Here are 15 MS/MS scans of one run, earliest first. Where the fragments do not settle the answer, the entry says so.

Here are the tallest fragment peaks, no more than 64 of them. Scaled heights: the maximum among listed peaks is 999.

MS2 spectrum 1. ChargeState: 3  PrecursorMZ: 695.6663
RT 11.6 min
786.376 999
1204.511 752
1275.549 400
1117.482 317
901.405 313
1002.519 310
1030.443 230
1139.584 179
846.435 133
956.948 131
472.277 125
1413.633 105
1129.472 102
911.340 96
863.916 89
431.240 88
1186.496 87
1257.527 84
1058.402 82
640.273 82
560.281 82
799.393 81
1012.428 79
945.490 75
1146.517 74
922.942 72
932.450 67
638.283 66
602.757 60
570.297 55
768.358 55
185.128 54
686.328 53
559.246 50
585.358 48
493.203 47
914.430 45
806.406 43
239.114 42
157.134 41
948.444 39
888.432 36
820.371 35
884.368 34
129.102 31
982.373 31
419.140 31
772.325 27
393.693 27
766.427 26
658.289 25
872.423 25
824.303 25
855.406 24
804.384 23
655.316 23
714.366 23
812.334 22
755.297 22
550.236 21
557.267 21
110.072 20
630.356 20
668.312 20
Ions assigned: {"630.356": "y6", "846.435": "y8", "945.490": "y9", "1002.519": "y10", "1139.584": "y11", "570.297": "y11++", "806.406": "y17++", "239.114": "b2", "855.406": "b18++", "812.334": "b9-H2O", "768.358": "b16-H2O++", "110.072": "immonium H"}
Best candidate: THTMSGGTGIHGVSETGVTPR at M+3 - probable, 90%
Neutral mass: 2083.977 Da (M+3 peak)

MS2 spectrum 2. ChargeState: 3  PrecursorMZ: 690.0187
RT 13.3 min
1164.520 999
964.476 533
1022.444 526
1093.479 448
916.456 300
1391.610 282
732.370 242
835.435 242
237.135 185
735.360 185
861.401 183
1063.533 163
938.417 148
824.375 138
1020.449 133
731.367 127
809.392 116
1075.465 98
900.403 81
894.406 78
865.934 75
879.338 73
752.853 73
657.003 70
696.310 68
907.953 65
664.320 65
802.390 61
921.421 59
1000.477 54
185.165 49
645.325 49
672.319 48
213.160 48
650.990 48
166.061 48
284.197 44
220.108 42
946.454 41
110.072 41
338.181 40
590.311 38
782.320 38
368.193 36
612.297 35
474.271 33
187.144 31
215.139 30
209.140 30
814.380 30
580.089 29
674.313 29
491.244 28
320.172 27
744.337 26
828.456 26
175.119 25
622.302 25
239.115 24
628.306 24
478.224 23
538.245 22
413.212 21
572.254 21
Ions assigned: {"491.244": "y4", "590.311": "y5", "824.375": "y7", "938.417": "y8", "1075.465": "y9", "538.245": "y9++", "1391.610": "y12", "696.310": "y12++", "752.853": "y13++", "809.392": "y14++", "865.934": "y15++", "916.456": "y16++", "237.135": "b2", "338.181": "b3", "744.337": "y13-NH3++", "907.953": "y16-NH3++", "320.172": "b3-H2O", "209.140": "a2", "110.072": "immonium H"}
Best candidate: VHTILISTQHNPDVTNEK, carrying a sodium ion in place of a proton (+21.982 Da) at an undetermined site - probable, 90%
Neutral mass: 2067.034 Da

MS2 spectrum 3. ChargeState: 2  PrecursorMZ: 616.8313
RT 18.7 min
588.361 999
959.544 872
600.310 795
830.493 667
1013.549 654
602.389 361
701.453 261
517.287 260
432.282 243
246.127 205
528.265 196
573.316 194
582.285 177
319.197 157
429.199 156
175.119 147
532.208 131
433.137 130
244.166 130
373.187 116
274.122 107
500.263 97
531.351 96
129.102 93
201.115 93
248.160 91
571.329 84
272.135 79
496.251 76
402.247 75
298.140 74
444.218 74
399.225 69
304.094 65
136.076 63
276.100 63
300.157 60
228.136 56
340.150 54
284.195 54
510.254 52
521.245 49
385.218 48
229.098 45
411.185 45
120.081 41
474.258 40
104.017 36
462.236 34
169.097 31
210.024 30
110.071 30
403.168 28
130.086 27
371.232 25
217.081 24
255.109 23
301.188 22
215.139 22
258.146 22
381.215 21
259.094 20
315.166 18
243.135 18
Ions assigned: {"248.160": "y2", "319.197": "y3", "432.282": "y4", "531.351": "y5", "602.389": "y6", "701.453": "y7", "830.493": "y8", "959.544": "y9", "274.122": "b2", "403.168": "b3", "532.208": "b4", "129.102": "y1-H2O", "130.086": "y1-NH3", "301.188": "y3-H2O", "246.127": "a2", "284.195": "int. AVI", "300.157": "int. EVA", "399.225": "int. EVAV", "429.199": "int. EEVA", "433.137": "int. C[+71.0371]EE"}
Best candidate: VC[+71.0371]EEVAVIATK - favoured, 75% or none of these - outside chance, 25%
Neutral mass: 1231.648 Da

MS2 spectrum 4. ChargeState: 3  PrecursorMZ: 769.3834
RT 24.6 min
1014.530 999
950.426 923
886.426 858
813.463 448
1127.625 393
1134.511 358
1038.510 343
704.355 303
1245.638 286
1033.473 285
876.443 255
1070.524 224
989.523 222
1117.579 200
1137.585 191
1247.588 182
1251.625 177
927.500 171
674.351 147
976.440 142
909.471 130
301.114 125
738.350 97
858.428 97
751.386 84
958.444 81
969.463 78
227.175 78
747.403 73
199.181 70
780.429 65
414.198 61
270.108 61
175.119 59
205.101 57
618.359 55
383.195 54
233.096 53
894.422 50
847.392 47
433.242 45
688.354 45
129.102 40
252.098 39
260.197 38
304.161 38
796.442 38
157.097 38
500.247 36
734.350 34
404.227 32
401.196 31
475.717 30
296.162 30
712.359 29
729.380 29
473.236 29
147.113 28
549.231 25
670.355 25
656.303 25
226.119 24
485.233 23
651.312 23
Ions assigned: {"175.119": "y1", "404.227": "y4", "618.359": "y6", "747.403": "y7", "876.443": "y8", "989.523": "y9", "1117.579": "y10", "1245.638": "y11", "729.380": "y7-H2O", "858.428": "y8-H2O", "296.162": "b3-NH3"}
Best candidate: QALADESSQKQQLEETLASAR at M+3 - uncertain, 45% or QALADESSQ[+0.9840]KQQLEETLASAR at M+2 - outside chance, 30% or Q[+0.9840]ALADESSQKQQLEETLASAR at M+2 - outside chance, 10% or none of these - outside chance, 15%
Neutral mass: 2305.128 Da (M+3 peak)

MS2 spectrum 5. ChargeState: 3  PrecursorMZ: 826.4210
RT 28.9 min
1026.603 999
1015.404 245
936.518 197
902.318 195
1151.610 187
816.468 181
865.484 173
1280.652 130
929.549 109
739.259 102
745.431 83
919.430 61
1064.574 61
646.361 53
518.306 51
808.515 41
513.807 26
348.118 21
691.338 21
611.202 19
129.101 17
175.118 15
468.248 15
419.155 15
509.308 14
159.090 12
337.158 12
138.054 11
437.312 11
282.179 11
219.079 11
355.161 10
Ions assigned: {"175.118": "y1", "518.306": "y4", "646.361": "y5", "745.431": "y6", "816.468": "y7", "929.549": "y8", "1026.603": "y9", "513.807": "y9++", "219.079": "b2", "348.118": "b3", "419.155": "b4", "355.161": "b4-CH4SO", "282.179": "int. PLA", "509.308": "int. PLAVQ"}
Best candidate: AM[+15.9949]EALNNKDFDGKPLAVQPFVR at M+1 - uncertain, 50% or AM[+15.9949]EALNN[+0.9840]KDFDGKPLAVQPFVR - outside chance, 20% or AM[+15.9949]EALN[+0.9840]NKDFDGKPLAVQPFVR - outside chance, 20%
Neutral mass: 2476.241 Da (M+1 peak)

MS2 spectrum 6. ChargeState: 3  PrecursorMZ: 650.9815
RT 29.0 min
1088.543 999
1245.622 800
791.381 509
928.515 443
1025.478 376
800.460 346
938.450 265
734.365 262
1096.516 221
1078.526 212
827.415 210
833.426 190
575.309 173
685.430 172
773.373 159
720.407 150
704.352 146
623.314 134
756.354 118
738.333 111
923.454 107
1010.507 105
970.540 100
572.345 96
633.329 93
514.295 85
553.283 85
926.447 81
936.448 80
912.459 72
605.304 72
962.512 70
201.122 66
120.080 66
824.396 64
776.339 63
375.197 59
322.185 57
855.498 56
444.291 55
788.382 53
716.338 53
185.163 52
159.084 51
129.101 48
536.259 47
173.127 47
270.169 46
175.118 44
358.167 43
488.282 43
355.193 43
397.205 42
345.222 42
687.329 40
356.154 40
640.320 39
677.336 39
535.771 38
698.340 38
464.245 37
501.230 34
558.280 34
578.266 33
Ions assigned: {"375.197": "y3", "488.282": "y4", "575.309": "y5", "704.352": "y6", "791.381": "y7", "938.450": "y8", "1025.478": "y9", "1096.516": "y10", "756.354": "b9", "926.447": "b11", "129.101": "y1-H2O", "358.167": "y3-NH3", "558.280": "y5-NH3", "687.329": "y6-NH3", "773.373": "y7-H2O", "356.154": "b5-H2O", "738.333": "b9-H2O", "355.193": "int. PSVA", "120.080": "immonium F"}
Best candidate: ASSGAPTPSVASFSESLNNK - probable, 90%
Neutral mass: 1949.923 Da

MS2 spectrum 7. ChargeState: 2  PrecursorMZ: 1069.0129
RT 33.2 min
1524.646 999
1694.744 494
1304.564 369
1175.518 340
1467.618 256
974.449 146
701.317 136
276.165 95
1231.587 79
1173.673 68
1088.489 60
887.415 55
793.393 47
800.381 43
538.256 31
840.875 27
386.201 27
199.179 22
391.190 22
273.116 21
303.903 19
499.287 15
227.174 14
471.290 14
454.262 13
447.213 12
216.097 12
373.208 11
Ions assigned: {"276.165": "y2", "391.190": "y3", "538.256": "y4", "701.317": "y5", "800.381": "y6", "887.415": "y7", "974.449": "y8", "1088.489": "y9", "1175.518": "y10", "1304.564": "y11", "1467.618": "y12", "1524.646": "y13", "1694.744": "y15", "227.174": "b2", "499.287": "b5", "1231.587": "b12-H2O", "199.179": "a2", "471.290": "a5", "216.097": "int. SQ", "273.116": "int. SQG", "386.201": "int. ISQG"}
Best candidate: IISQGLGYESNSSVYFDTR at M+1 - secure, 99%
Neutral mass: 2136.011 Da (M+1 peak)

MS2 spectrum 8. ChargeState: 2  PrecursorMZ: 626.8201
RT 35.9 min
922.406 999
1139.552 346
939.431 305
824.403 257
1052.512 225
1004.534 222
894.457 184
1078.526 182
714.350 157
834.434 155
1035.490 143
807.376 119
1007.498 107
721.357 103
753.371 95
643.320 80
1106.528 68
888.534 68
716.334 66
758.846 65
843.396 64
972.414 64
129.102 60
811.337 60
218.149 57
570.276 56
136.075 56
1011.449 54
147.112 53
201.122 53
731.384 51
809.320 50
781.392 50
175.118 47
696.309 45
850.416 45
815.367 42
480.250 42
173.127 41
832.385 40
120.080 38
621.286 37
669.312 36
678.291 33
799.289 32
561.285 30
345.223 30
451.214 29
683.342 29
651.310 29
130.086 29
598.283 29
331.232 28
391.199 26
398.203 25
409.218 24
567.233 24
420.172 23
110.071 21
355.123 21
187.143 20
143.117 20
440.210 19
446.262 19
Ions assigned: {"147.112": "y1", "218.149": "y2", "331.232": "y3", "446.262": "y4", "561.285": "y5", "731.384": "y7", "939.431": "y9", "1052.512": "y10", "1139.552": "y11", "570.276": "y11++", "201.122": "b2", "451.214": "b4", "807.376": "b8", "922.406": "b9", "1035.490": "b10", "1106.528": "b11", "129.102": "y1-H2O", "130.086": "y1-NH3", "643.320": "y6-NH3", "173.127": "a2", "1007.498": "a10", "1078.526": "a11"}
Best candidate: LSLDAAVDDIAK, carrying a sodium ion in place of a proton (+21.982 Da) at an undetermined site - probable, 90%
Neutral mass: 1251.626 Da

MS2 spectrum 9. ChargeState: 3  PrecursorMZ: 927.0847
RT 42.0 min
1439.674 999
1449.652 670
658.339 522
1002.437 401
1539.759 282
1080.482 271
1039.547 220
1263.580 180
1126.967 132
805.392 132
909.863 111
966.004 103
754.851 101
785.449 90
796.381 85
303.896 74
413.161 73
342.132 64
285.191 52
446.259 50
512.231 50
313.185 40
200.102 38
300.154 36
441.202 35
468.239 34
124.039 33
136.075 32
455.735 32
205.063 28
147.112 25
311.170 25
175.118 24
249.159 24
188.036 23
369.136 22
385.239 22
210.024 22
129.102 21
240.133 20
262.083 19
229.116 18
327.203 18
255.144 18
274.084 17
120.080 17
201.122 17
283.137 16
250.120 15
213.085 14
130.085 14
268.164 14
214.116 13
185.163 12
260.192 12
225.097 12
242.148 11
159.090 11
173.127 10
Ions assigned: {"147.112": "y1", "446.259": "y4", "658.339": "y6", "805.392": "y7", "1263.580": "y11", "1449.652": "y13", "1002.437": "y17++", "1080.482": "y19++", "205.063": "b2", "262.083": "b3", "129.102": "y1-H2O", "130.085": "y1-NH3", "213.085": "int. PD", "300.154": "int. EAV", "512.231": "int. PDEAV", "120.080": "immonium F", "159.090": "immonium W"}
Best candidate: GM[+15.9949]GGSVLGVWC[+57.0215]AHGEGQC[+57.0215]LFPDEAVK at M+2 - probable, 90%
Neutral mass: 2778.232 Da (M+2 peak)

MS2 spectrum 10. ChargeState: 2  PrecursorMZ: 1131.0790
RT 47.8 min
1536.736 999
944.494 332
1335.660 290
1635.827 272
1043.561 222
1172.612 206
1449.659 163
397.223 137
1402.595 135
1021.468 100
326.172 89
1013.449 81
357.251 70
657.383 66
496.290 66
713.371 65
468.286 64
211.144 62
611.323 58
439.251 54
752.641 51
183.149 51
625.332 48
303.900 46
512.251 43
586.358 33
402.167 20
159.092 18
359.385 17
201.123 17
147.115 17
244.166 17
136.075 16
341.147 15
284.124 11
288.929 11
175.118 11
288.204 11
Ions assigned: {"147.115": "y1", "357.251": "y3", "586.358": "y5", "657.383": "y6", "944.494": "y9", "1043.561": "y10", "1172.612": "y11", "1335.660": "y12", "1536.736": "y14", "1635.827": "y15", "326.172": "b3", "439.251": "b4", "625.332": "b5", "468.286": "y4-NH3", "201.123": "a2", "183.149": "int. IP-CO", "211.144": "int. IP", "397.223": "int. PIW", "496.290": "int. PIWV", "136.075": "immonium Y", "159.092": "immonium W"}
Best candidate: DIPIWVSNYEVGTEATQPIK at M+1 - secure, 99%
Neutral mass: 2260.143 Da (M+1 peak)

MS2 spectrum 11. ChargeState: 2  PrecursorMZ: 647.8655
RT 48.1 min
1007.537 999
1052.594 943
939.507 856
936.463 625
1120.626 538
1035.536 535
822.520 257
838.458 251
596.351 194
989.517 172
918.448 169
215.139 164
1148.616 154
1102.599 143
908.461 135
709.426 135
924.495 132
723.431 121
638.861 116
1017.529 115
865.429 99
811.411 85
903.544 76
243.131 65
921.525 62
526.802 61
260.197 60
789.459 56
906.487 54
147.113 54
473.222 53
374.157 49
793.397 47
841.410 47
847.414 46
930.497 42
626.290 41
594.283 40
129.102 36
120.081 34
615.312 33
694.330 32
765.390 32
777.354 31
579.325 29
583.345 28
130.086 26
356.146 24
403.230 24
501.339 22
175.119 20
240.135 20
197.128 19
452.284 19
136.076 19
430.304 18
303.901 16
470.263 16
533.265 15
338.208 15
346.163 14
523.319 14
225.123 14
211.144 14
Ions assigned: {"147.113": "y1", "260.197": "y2", "430.304": "y4", "501.339": "y5", "838.458": "y8", "939.507": "y9", "470.263": "y9++", "1052.594": "y10", "526.802": "y10++", "583.345": "y11++", "243.131": "b2", "594.283": "b5", "865.429": "b8", "936.463": "b9", "1035.536": "b10", "1148.616": "b11", "129.102": "y1-H2O", "130.086": "y1-NH3", "225.123": "b2-H2O", "338.208": "b3-H2O", "847.414": "b8-H2O", "918.448": "b9-H2O", "1017.529": "b10-H2O", "215.139": "a2", "1007.537": "a10", "1120.626": "a11", "638.861": "p-H2O++"}
Best candidate: EILTDSIAAVLK with a sodium ion in place of a proton (+21.982 Da) (unlocalised) - probable, 90%
Neutral mass: 1293.716 Da

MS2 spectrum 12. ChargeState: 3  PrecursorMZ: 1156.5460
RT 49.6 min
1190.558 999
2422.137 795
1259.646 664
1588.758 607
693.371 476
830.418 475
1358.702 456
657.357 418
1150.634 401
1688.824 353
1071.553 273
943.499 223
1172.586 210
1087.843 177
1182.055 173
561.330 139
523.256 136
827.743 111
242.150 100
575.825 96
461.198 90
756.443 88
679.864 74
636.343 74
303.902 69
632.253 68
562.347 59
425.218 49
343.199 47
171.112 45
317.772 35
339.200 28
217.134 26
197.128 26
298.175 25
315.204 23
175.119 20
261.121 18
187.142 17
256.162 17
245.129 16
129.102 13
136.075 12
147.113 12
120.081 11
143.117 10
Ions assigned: {"175.119": "y1", "523.256": "y4", "636.343": "y5", "693.371": "y6", "830.418": "y7", "943.499": "y8", "1071.553": "y9", "1259.646": "y11", "1358.702": "y12", "679.864": "y12++", "1588.758": "y14", "1190.558": "y21++", "171.112": "b2", "242.150": "b3", "1182.055": "y21-NH3++", "143.117": "a2", "217.134": "int. PF-CO", "245.129": "int. PF", "256.162": "int. AAL", "343.199": "int. TQL", "461.198": "int. PFTD", "120.081": "immonium F", "136.075": "immonium Y"}
Best candidate: VAALTGTEGDATPFTDMTVDDVSTQLHGLGYQR at M+1 - probable, 90%
Neutral mass: 3466.616 Da (M+1 peak)

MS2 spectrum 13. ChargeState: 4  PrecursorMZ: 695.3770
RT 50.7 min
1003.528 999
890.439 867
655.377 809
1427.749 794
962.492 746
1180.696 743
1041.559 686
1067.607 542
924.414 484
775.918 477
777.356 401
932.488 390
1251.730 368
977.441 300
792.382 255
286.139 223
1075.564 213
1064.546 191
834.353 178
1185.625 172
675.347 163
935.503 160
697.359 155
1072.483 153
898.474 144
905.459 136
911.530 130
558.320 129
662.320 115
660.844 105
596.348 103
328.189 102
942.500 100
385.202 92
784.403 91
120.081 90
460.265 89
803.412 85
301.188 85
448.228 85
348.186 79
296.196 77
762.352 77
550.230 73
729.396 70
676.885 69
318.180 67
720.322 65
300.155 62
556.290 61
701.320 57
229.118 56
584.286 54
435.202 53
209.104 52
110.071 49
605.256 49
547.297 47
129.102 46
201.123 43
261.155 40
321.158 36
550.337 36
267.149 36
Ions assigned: {"261.155": "y2", "348.186": "y3", "558.320": "y5", "655.377": "y6", "328.189": "y6++", "784.403": "y7", "1041.559": "y19++", "300.155": "b3", "697.359": "b6", "775.918": "b14++", "129.102": "y1-H2O", "932.488": "b17-H2O++", "110.071": "immonium H", "120.081": "immonium F"}
Best candidate: IADLFHPSFVRPAVPFSIEPPLSNK - probable, 90%
Neutral mass: 2777.479 Da

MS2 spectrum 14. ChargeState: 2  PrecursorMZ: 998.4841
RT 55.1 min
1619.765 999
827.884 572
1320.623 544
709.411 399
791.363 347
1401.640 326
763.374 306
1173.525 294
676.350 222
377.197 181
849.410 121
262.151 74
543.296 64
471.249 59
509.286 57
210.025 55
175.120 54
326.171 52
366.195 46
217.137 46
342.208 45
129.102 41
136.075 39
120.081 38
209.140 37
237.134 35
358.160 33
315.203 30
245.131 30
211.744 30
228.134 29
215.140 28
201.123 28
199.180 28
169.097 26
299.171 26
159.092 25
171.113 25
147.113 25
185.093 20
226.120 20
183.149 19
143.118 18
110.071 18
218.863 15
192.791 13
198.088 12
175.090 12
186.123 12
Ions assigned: none
Best candidate: no reliable match
Neutral mass: 1994.954 Da

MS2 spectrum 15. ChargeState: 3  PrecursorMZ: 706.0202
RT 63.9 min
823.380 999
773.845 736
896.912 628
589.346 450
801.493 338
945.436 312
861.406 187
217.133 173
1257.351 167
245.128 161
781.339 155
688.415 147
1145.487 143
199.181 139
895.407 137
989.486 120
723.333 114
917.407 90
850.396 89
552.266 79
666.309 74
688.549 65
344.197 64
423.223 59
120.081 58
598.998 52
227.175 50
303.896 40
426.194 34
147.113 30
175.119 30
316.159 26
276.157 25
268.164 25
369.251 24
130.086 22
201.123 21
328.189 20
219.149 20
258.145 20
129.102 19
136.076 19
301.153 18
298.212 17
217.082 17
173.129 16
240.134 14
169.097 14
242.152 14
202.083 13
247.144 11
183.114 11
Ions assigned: {"147.113": "y1", "276.157": "y2", "423.223": "y3", "552.266": "y4", "781.339": "y6", "773.845": "y13++", "823.380": "y14++", "896.912": "y15++", "945.436": "y16++", "227.175": "b2", "129.102": "y1-H2O", "130.086": "y1-NH3", "258.145": "y2-H2O", "989.486": "y8-H2O", "199.181": "a2", "173.129": "int. VT-CO", "183.114": "int. VT-H2O", "201.123": "int. VT", "217.133": "int. PF-CO", "219.149": "int. FV-CO", "245.128": "int. PF", "247.144": "int. FV", "328.189": "int. VDL", "344.197": "int. PFV", "120.081": "immonium F"}
Best candidate: LLPFVTDSVDLINDEFEK, carrying a sodium ion in place of a proton (+21.982 Da) at an undetermined site - probable, 90%
Neutral mass: 2115.039 Da

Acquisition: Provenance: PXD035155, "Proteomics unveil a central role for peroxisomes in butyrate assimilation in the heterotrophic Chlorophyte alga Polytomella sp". The analysed material came from Polytomella sp. SAG 198.80. The study asks which metabolic pathways let the non-photosynthetic green alga Polytomella sp. assimilate butyrate, a volatile fatty acid found in dark fermentation effluents. Cells were grown on acetate or butyrate at 1 gC/L, sampled in exponential phase and compared by label-free quantitative proteomics, with three biological replicates per carbon source. Sample details: strain: SAG 198.80; material: cells; medium: HAP medium with acetate (1 gC/L); time: exponential growth phase. Digestion enzyme: trypsin. The spectra were recorded on Q Exactive HF.